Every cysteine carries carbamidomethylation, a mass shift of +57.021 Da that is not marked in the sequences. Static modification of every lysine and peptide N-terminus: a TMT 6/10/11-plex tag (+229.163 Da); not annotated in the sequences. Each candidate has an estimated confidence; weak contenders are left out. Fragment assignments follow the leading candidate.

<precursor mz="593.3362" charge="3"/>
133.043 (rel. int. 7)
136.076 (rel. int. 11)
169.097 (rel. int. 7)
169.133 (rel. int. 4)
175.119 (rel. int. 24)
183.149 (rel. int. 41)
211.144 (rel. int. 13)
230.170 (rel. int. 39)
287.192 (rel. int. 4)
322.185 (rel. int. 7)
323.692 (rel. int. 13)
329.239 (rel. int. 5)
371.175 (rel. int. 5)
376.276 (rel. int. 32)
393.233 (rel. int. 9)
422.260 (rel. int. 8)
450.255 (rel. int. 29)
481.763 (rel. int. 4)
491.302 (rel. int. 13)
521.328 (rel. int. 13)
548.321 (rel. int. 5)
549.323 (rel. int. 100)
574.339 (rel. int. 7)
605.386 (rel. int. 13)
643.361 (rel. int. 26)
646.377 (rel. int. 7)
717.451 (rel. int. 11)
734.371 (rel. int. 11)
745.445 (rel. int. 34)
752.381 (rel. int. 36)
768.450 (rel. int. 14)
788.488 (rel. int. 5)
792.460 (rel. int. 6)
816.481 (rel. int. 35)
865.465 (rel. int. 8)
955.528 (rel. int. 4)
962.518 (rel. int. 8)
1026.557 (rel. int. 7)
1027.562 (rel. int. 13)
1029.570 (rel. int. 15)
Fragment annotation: 376.276 = y1 | 491.302 = y2 | 752.381 = y4 | 865.465 = y5 | 962.518 = y6 | 481.763 = y6++ | 287.192 = b1 | 450.255 = b2 | 549.323 = b3 | 646.377 = b4 | 745.445 = b5 | 816.481 = b6 | 574.339 = y3-H2O | 734.371 = y4-H2O | 422.260 = a2 | 521.328 = a3 | 717.451 = a5 | 788.488 = a6 | 169.097 = internal-AP | 183.149 = internal-PI-CO | 211.144 = internal-PI | 371.175 = internal-PIC | 133.043 = imm C(cam) | 136.076 = imm Y | 230.170 = intact tag
Best match: GYVPVAPICTDK
Probability: 99%
PTMs: only the fixed ones; Elemental formula: C75[13C]8H134N16[15N]2O22S; Monoisotopic mass: 1776.9850 Da; Explained intensity: 75%; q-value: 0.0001; Neutral mass: 1776.987 Da

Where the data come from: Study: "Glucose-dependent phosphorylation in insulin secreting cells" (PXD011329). Species: Rattus norvegicus. Sample conditions: strain: INS-1E; material: cell lysate; medium: Krebs-Ringer bicarbonate HEPES buffer; multiplexed conditions: high glucose 16.7 mM and low glucose 2.5 mM at 5, 30 and 60 min. Enzyme used for proteolysis: trypsin. Data acquired on LTQ Orbitrap Elite.